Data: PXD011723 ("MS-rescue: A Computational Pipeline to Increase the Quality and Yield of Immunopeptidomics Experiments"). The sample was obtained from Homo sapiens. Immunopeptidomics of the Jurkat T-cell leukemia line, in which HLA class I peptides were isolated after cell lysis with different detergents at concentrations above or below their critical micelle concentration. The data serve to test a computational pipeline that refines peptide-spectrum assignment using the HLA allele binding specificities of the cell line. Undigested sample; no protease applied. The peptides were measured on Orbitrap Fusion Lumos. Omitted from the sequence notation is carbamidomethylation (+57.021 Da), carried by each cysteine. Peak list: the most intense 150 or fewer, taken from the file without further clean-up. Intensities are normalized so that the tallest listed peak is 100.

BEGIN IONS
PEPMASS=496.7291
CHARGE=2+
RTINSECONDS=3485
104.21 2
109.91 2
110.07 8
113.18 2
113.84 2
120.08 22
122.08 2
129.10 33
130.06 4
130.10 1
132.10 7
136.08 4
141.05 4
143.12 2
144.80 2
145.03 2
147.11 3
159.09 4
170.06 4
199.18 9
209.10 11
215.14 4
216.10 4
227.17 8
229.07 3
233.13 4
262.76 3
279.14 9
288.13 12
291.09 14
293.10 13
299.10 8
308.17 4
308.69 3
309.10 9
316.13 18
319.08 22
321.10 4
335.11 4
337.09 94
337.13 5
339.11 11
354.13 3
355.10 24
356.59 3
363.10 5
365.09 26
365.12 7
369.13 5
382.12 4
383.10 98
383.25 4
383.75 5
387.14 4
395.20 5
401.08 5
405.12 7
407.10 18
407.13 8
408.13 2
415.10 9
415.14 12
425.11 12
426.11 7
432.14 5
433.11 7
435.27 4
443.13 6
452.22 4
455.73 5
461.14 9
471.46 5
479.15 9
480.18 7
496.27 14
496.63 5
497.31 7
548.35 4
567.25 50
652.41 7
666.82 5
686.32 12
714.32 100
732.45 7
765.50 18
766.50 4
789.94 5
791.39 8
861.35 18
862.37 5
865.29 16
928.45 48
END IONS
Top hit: HAVSGDFM(+15.99)L (99%)
Molecular formula: C43H65N11O14S; Monoisotopic mass: 991.4433 Da; Error: +0.3 ppm; Explained intensity: 25%; Backbone bonds with an ion: 7 of 8; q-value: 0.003; Organism: Homo sapiens; Residues the ladder does not order: H1-A2
Assigned peaks:
132.10 y1
279.14 y2
209.10 b2
308.17 b3
395.20 b4
452.22 b5
567.25 b6
714.32 b7
861.35 b8
215.14 y2-CH4SO
791.39 y8-CH4SO
686.32 a7
110.07 Imm-H
120.08 Imm-F